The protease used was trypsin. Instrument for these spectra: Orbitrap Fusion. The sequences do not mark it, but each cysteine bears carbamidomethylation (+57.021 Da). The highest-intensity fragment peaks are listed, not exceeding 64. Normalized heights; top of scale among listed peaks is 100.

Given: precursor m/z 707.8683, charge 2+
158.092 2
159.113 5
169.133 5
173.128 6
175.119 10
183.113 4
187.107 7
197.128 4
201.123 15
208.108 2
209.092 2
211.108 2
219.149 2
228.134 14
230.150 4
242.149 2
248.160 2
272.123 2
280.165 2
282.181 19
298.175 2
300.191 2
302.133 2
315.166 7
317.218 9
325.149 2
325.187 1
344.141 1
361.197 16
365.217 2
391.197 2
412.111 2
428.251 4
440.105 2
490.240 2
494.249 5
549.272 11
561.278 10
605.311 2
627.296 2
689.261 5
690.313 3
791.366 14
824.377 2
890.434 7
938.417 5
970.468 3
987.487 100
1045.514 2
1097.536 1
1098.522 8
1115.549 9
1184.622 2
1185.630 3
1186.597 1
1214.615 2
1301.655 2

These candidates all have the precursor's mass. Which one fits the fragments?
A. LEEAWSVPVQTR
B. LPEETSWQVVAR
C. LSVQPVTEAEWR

Answer: C
Matched b and y ions by option: 2 for A, 2 for B and 15 for C.

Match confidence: secure, 99%
Assignments: 158.092 [y1-NH3], 159.113 [internal-SV-CO], 169.133 [internal-PV-CO], 173.128 [a2], 175.119 [y1], 183.113 [b2-H2O], 187.107 [internal-SV], 197.128 [internal-PV], 201.123 [b2], 228.134 [internal-VQ], 280.165 [internal-PVT-H2O], 282.181 [b3-H2O], 298.175 [internal-PVT], 300.191 [b3], 302.133 [internal-TEA], 315.166 [internal-SVQ], 325.187 [internal-VQP], 361.197 [y2], 428.251 [b4], 490.240 [y3], 494.249 [y8++], 549.272 [y9-H2O++], 561.278 [y4], 627.296 [internal-PVTEAE], 690.313 [y5], 791.366 [y6], 890.434 [y7], 970.468 [y8-NH3], 987.487 [y8], 1097.536 [y9-H2O], 1098.522 [y9-NH3], 1115.549 [y9], 1214.615 [y10], 1301.655 [y11]